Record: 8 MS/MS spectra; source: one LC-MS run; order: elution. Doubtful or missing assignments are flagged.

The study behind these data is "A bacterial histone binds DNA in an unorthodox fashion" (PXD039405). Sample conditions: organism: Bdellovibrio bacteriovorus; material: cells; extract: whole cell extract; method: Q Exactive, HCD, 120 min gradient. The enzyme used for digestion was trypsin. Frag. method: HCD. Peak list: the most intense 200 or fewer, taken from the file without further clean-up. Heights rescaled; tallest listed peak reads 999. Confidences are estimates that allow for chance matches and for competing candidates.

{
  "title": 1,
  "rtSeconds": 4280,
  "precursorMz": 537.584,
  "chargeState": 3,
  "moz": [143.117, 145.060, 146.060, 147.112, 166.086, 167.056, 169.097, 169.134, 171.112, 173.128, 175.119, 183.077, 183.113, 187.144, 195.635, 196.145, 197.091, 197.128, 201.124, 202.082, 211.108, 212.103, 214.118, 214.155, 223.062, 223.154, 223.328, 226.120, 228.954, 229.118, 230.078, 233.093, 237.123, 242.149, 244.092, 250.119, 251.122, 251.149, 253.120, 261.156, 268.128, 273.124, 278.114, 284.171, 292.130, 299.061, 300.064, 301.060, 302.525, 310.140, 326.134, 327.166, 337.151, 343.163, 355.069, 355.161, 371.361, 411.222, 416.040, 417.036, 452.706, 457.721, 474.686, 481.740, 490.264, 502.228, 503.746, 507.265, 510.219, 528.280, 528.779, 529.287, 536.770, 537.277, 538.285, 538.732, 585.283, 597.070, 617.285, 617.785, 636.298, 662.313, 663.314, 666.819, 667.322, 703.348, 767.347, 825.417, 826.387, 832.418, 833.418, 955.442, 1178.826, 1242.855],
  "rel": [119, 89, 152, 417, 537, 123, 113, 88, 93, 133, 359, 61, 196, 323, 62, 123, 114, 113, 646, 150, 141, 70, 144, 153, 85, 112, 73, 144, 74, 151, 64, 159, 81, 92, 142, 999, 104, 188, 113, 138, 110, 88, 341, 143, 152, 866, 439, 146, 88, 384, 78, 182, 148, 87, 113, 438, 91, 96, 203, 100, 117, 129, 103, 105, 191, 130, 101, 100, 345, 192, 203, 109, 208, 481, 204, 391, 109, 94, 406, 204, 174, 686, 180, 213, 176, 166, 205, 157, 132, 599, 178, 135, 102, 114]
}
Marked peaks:
147.112	y1+
261.156	y2+
507.265	y4+
636.298	y5+
767.347	y6+
452.706	y7++
510.219	y8++
617.285	y10++
666.819	y11++
278.114	b2+
310.140	y5-NH3++
703.348	y6-CH4SO+
585.283	y10-CH4SO++
250.119	a2+
251.122	a2+ 13C
617.785	y10++ 13C
667.322	y11++ 13C
Hits:
- NYVTLDHMEVM[Oxidation]NK at M+1 (secure, 98%)
Stretches of unproven order: N1-Y2, T4-L5, V10-M11

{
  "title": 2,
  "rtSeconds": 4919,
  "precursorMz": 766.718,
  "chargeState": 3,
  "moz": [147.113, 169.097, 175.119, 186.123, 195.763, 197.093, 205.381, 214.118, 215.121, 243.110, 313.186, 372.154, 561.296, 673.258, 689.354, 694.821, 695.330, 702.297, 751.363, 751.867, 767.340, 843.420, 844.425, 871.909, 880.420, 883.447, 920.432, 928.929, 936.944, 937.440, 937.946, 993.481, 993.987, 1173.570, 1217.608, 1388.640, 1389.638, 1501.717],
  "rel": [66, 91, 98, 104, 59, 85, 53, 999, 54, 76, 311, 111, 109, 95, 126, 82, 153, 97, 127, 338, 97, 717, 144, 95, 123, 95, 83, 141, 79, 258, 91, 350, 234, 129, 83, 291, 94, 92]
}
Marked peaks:
175.119	y1+
561.296	y5+
689.354	y6+
883.447	y7+
1388.640	y12+
694.821	y12++
1501.717	y13+
751.363	y13++
936.944	y16++
993.481	y17++
214.118	b2+
313.186	b3+
197.093	b2-NH3+
186.123	a2+
243.110	int(NQ)
215.121	b2+ 13C
993.987	y17++ 13C
1389.638	y12+ 13C
Hits:
- VNVLNQEISETTSH[Carbamidomethyl]QSEGIR (uncertain, 40%)

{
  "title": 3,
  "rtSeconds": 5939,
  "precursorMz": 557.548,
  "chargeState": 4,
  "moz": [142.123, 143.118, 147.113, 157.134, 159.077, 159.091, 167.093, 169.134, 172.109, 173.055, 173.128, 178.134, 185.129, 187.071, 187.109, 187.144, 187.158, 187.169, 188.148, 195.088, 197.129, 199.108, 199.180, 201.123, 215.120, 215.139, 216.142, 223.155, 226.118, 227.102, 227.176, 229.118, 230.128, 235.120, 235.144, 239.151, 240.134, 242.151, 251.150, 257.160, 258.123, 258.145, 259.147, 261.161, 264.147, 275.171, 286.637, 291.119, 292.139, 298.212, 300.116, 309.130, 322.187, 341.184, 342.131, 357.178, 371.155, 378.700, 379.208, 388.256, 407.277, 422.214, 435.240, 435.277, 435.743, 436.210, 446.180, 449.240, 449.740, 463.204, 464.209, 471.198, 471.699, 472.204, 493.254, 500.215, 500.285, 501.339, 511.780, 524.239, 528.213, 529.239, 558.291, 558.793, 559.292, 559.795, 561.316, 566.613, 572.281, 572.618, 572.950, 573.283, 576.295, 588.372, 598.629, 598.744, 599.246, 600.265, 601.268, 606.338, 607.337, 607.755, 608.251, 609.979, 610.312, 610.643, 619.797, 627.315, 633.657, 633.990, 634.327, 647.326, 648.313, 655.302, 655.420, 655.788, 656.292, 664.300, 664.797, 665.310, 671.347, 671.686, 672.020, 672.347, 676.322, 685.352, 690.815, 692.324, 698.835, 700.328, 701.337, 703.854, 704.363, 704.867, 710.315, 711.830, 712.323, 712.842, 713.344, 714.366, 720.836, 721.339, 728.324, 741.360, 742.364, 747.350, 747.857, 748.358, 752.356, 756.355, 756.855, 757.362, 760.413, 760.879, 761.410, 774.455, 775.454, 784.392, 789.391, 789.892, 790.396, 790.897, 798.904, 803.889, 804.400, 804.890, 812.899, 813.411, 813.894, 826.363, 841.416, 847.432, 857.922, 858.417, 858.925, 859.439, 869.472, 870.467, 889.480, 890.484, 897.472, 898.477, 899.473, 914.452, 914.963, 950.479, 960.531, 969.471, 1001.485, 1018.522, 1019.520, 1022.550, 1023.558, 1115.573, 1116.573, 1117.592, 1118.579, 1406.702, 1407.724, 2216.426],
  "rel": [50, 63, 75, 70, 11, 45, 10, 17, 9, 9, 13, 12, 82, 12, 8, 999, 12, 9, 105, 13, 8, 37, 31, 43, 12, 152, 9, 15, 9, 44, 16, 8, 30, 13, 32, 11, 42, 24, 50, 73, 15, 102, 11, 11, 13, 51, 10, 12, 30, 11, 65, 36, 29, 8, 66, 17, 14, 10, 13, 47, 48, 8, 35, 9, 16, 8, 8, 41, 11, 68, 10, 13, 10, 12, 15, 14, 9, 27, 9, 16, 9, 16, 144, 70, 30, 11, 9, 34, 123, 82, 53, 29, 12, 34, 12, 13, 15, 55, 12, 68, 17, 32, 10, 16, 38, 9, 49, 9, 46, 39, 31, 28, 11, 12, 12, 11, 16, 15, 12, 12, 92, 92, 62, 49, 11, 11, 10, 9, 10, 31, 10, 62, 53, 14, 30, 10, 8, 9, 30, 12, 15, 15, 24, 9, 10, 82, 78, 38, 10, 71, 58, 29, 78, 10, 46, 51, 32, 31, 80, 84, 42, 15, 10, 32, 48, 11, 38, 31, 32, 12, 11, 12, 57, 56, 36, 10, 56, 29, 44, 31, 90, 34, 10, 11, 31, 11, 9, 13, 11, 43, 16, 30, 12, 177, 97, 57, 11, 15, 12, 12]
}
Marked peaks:
147.113	y1+
275.171	y2+
388.256	y3+
501.339	y4+
588.372	y5+
774.455	y6+
889.480	y7+
1018.522	y8+
1115.573	y9+
1406.702	y12+
703.854	y12++
760.879	y13++
789.391	y14++
857.922	y15++
572.281	y15+++
914.452	y16++
609.979	y16+++
633.657	y17+++
671.347	y18+++
215.139	b2+
257.160	y2-H2O+
258.145	y2-NH3+
1001.485	y8-NH3+
752.356	y13-NH3++
197.129	b2-H2O+
187.144	a2+
157.134	int(IA-CO)
167.093	int(HG-CO)
173.128	int(SL-CO)
185.129	int(IA)
195.088	int(HG)
199.108	int(PE-CO)
199.180	int(II-CO)
201.123	int(SL)
223.155	int(LH-CO)
227.102	int(PE)
227.176	int(II)
235.120	int(HP)
242.151	int(LQ)
251.150	int(LH)
292.139	int(PGH)
298.212	int(IIA)
309.130	int(HGN)
322.187	int(ALH)
342.131	int(PED)
379.208	int(ALHG)
422.214	int(LHGN)
500.285	int(WSLL)
528.213	int(PEDW)
728.324	int(PEDWSL)
159.091	immonium W
188.148	a2+ 13C
216.142	b2+ 13C
259.147	y2-NH3+ 13C
572.618	y15+++ 13C
572.950	y15+++ 13C2
573.283	y15+++ 13C3
610.312	y16+++ 13C
610.643	y16+++ 13C2
633.990	y17+++ 13C
634.327	y17+++ 13C2
671.686	y18+++ 13C
672.020	y18+++ 13C2
775.454	y6+ 13C
789.892	y14++ 13C
790.396	y14++ 13C2
790.897	y14++ 13C3
858.417	y15++ 13C
858.925	y15++ 13C2
890.484	y7+ 13C
1019.520	y8+ 13C
1116.573	y9+ 13C
Hits:
- TIIALHGNPGHPEDWSLLQK at M+1 (secure, 99%)
Stretches of unproven order: T1-I2, P9-H11

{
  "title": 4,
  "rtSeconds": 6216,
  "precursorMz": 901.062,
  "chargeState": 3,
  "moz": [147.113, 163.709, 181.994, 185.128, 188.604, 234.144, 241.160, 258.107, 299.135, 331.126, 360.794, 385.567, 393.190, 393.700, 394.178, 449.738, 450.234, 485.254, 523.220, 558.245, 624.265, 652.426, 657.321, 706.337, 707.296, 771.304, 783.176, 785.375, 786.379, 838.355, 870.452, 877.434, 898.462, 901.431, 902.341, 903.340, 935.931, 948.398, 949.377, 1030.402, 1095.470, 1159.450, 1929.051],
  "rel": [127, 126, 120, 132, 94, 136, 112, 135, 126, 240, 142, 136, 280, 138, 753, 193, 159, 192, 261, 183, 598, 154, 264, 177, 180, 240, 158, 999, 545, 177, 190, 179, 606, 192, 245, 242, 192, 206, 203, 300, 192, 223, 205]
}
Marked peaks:
147.113	y1+
234.144	y2+
394.178	y3+
523.220	y4+
624.265	y5+
771.304	y6+
1030.402	y8+
1159.450	y9+
558.245	b7+
657.321	b8+
785.375	b9+
898.462	b10+
185.128	int(LA)
258.107	int(EQ)
299.135	int(PSGG)
331.126	int(TND)
786.379	b9+ 13C
Hits:
- TPSGGSAVQLAETNDLEQMM[Oxidation]TEC[Carbamidomethyl]SK at M+1 (uncertain, 45%)
- TPSGGSAVQLAETN[Deamidated]DLEQMM[Oxidation]TEC[Carbamidomethyl]SK (uncertain, 45%)
- TPSGGSAVQLAETNDLEQM[Oxidation]MTEC[Carbamidomethyl]SK at M+1 (outside chance, 5%)

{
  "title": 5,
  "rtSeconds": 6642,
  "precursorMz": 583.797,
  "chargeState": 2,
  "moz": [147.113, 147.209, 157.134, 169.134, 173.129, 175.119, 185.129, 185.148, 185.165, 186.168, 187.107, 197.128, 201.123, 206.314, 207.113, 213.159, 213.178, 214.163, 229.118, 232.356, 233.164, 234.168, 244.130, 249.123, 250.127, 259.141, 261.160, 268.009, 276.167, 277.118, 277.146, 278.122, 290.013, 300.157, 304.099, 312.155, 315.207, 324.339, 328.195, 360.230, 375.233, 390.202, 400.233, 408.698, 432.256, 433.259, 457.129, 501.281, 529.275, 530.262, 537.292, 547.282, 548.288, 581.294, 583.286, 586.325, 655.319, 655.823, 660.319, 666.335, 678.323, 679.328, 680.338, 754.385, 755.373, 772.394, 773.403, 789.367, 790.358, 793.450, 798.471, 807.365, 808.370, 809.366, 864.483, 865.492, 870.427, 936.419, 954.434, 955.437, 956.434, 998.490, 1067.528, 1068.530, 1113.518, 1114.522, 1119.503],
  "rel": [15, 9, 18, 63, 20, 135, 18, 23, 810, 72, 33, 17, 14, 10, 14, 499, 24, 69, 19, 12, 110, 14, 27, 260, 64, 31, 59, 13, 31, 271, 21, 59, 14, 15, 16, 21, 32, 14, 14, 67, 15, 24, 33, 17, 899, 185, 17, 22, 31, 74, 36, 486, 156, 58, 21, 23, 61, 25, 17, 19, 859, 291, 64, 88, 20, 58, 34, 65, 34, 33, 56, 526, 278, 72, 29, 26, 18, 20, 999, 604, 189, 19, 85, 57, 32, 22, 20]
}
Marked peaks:
175.119	y1+
276.167	y2+
375.233	y3+
432.256	y4+
547.282	y5+
678.323	y6+
807.365	y7+
954.434	y8+
213.159	b2+
360.230	b3+
259.141	y2-NH3+
529.275	y5-H2O+
530.262	y5-NH3+
660.319	y6-H2O+
936.419	y8-H2O+
185.165	a2+
173.129	int(VT-CO)
201.123	int(VT)
233.164	int(LF-CO)
249.123	int(FE-CO)
261.160	int(LF)
277.118	int(FE)
390.202	int(LFE)
186.168	a2+ 13C
214.163	b2+ 13C
234.168	int(LF-CO) 13C
250.127	int(FE-CO) 13C
278.122	int(FE) 13C
433.259	y4+ 13C
548.288	y5+ 13C
679.328	y6+ 13C
680.338	y6+ 13C2
808.370	y7+ 13C
809.366	y7+ 13C2
955.437	y8+ 13C
956.434	y8+ 13C2
Hits:
- VLFEMN[Deamidated]GVTR (secure, 99%)
Stretches of unproven order: V1-L2

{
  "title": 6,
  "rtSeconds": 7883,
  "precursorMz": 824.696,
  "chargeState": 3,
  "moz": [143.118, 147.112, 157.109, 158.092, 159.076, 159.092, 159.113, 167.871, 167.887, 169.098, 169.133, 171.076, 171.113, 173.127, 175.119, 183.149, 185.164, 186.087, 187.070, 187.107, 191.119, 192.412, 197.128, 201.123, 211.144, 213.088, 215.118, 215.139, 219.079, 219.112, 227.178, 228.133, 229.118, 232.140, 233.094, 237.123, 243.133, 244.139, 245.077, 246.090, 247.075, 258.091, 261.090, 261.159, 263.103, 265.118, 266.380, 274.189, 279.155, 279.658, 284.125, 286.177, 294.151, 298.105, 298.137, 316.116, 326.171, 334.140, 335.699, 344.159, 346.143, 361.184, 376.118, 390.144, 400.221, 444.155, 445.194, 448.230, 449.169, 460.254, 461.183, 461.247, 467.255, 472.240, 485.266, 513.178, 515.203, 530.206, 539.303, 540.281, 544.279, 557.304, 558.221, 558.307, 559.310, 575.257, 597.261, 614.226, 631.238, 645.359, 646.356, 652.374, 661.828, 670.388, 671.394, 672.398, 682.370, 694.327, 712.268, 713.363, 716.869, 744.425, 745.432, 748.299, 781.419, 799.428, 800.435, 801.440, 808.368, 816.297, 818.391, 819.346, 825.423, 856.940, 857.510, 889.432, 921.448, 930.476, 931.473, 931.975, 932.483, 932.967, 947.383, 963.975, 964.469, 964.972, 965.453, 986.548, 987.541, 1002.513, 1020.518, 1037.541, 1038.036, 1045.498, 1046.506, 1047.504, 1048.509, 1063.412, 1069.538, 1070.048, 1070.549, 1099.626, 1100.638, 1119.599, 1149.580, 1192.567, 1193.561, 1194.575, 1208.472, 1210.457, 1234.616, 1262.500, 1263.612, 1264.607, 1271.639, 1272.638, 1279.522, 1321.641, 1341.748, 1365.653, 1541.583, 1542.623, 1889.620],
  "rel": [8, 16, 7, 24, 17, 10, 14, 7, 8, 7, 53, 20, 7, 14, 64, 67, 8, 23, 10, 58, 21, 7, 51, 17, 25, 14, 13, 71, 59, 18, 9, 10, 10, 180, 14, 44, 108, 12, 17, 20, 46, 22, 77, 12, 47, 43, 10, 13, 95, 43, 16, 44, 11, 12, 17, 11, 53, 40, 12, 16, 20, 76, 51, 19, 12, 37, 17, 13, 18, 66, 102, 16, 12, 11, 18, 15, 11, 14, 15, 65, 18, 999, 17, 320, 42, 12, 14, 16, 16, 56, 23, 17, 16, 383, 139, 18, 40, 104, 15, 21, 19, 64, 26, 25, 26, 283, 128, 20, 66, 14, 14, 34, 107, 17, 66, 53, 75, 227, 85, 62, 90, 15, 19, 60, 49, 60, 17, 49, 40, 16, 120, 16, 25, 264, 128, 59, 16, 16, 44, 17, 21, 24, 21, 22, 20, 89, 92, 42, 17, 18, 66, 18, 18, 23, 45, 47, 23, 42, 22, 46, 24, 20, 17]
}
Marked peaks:
175.119	y1+
232.140	y2+
361.184	y3+
460.254	y4+
557.304	y5+
279.155	y5++
670.388	y6+
335.699	y6++
799.428	y7+
400.221	y7++
930.476	y8+
1045.498	y9+
1192.567	y10+
1263.612	y11+
390.144	b4+
461.183	b5+
1208.472	b12+
1279.522	b13+
157.109	y1-H2O+
158.092	y1-NH3+
215.118	y2-NH3+
344.159	y3-NH3+
540.281	y5-NH3+
652.374	y6-H2O+
781.419	y7-H2O+
258.091	b3-H2O+
444.155	b5-NH3+
530.206	b6-H2O+
947.383	b10-NH3+
1262.500	b13-NH3+
159.076	int(AS)
169.133	int(PV-CO)
173.127	int(SL-CO)
183.149	int(LP-CO)
186.087	int(NA)
187.070	int(DA)
191.119	int(AF-CO)
197.128	int(PV)
201.123	int(SL)
211.144	int(LP)
215.139	int(LE-CO)
219.079	int(SM)
219.112	int(AF)
229.118	int(VE)
233.094	int(ME-CO)
243.133	int(LE)
245.077	int(ED)
246.090	int(MN)
247.075	int(DM)
261.090	int(ME)
263.103	int(FD)
298.105	int(EDA-H2O)
316.116	int(EDA)
326.171	int(PVE)
334.140	int(DAF)
376.118	int(DME)
445.194	int(DSLE)
449.169	int(DAFD)
244.139	int(LE) 13C
279.658	y5++ 13C
558.307	y5+ 13C
559.310	y5+ 13C2
671.394	y6+ 13C
672.398	y6+ 13C2
800.435	y7+ 13C
801.440	y7+ 13C2
931.473	y8+ 13C
932.483	y8+ 13C2
1046.506	y9+ 13C
1047.504	y9+ 13C2
1048.509	y9+ 13C3
1193.561	y10+ 13C
1194.575	y10+ 13C2
1264.607	y11+ 13C
Hits:
- GSMNASTDSLEDAFDMELPVEGR at M+1 (secure, 99%)
Stretches of unproven order: G1-N4, S6-D12

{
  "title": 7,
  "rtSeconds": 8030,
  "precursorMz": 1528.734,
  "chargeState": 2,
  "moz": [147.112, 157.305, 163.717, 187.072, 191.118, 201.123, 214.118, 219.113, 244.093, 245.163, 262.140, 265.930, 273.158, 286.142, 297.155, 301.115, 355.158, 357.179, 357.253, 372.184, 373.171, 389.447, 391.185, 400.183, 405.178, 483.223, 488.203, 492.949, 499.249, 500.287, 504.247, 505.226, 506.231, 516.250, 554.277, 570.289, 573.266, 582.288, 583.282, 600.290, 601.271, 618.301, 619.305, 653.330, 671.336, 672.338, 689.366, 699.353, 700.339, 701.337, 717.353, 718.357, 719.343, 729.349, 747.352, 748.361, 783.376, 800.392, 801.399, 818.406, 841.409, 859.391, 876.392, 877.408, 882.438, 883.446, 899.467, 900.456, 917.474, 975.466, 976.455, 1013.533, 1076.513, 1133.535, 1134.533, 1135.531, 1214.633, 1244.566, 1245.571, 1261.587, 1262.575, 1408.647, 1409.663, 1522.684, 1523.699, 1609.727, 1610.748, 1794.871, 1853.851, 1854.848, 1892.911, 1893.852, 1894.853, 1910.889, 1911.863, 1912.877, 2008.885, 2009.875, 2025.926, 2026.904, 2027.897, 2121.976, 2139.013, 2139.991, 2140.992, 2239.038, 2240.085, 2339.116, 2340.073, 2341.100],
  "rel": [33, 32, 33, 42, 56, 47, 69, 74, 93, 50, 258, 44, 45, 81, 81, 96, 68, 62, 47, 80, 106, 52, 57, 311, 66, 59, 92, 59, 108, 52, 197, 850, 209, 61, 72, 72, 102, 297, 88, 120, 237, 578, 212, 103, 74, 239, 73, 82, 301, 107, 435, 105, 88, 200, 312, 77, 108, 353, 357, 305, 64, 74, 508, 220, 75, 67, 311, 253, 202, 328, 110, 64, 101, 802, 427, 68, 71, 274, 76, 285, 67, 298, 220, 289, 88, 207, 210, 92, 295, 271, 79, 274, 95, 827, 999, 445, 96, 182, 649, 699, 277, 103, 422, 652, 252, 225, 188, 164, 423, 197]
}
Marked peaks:
147.112	y1+
262.140	y2+
391.185	y3+
505.226	y4+
618.301	y5+
747.352	y6+
876.392	y7+
975.466	y8+
1076.513	y9+
1133.535	y10+
1261.587	y11+
1408.647	y12+
1522.684	y13+
1609.727	y14+
1853.851	y16+
1910.889	y17+
2025.926	y18+
2139.013	y19+
2339.116	y21+
219.113	b2+
504.247	b5+
717.353	b7+
818.406	b8+
917.474	b9+
1794.871	b17+
373.171	y3-H2O+
488.203	y4-NH3+
600.290	y5-H2O+
729.349	y6-H2O+
1244.566	y11-NH3+
1893.852	y17-NH3+
2008.885	y18-NH3+
2121.976	y19-NH3+
601.271	b6-NH3+
699.353	b7-H2O+
700.339	b7-NH3+
800.392	b8-H2O+
899.467	b9-H2O+
900.456	b9-NH3+
1013.533	b10-NH3+
191.118	a2+
689.366	a7+
187.072	int(GE)
201.123	int(VT)
214.118	int(NV)
244.093	int(EN)
286.142	int(VGE)
301.115	int(GEN)
357.179	int(EIN)
400.183	int(VGEN)
506.231	y4+ 13C
619.305	y5+ 13C
701.337	b7-NH3+ 13C
718.357	b7+ 13C
748.361	y6+ 13C
801.399	b8-H2O+ 13C
1134.533	y10+ 13C
1135.531	y10+ 13C2
1245.571	y11-NH3+ 13C
1523.699	y13+ 13C
1854.848	y16+ 13C
1894.853	y17-NH3+ 13C
2009.875	y18-NH3+ 13C
Hits:
- FAVGENVTVIDGPFSNFQGTVEEINEDK at M+1 (secure, 99%)
Stretches of unproven order: F1-A2, V3-E5, N6-V7, P13-F14

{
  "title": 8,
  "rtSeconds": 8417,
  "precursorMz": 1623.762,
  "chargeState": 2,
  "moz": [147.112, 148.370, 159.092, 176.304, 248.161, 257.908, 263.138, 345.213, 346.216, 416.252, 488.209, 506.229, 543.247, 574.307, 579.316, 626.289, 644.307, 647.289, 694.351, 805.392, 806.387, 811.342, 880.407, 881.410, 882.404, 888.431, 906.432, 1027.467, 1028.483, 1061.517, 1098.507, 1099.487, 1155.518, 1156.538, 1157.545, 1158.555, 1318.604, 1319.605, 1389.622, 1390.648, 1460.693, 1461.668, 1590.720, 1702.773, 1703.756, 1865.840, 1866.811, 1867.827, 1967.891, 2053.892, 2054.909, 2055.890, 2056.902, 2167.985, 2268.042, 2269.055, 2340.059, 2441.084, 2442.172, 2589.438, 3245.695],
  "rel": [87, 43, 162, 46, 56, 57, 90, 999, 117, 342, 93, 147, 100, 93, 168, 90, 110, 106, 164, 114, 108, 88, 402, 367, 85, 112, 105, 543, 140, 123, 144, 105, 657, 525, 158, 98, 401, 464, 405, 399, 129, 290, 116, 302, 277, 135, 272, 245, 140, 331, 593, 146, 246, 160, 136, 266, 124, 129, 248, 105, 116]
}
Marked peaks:
147.112	y1+
248.161	y2+
345.213	y3+
416.252	y4+
579.316	y5+
694.351	y6+
880.407	y8+
1027.467	y9+
1098.507	y10+
1155.518	y11+
1318.604	y12+
1389.622	y13+
1460.693	y14+
1703.756	y16+
1866.811	y17+
1967.891	y18+
2054.909	y19+
2167.985	y20+
2269.055	y21+
2340.059	y22+
2441.084	y23+
263.138	b2+
506.229	b5+
805.392	b7+
906.432	b8+
488.209	b5-H2O+
888.431	b8-H2O+
159.092	immonium W
346.216	y3+ 13C
881.410	y8+ 13C
1319.605	y12+ 13C
1867.827	y17+ 13C
Hits:
- YVAGDWLTATLSTYN[Deamidated]QAAYGAFGEDYAPTK at M+1 (favoured, 70%)
- YVAGDWLTATLSTYNQ[Deamidated]AAYGAFGEDYAPTK at M+1 (outside chance, 20%)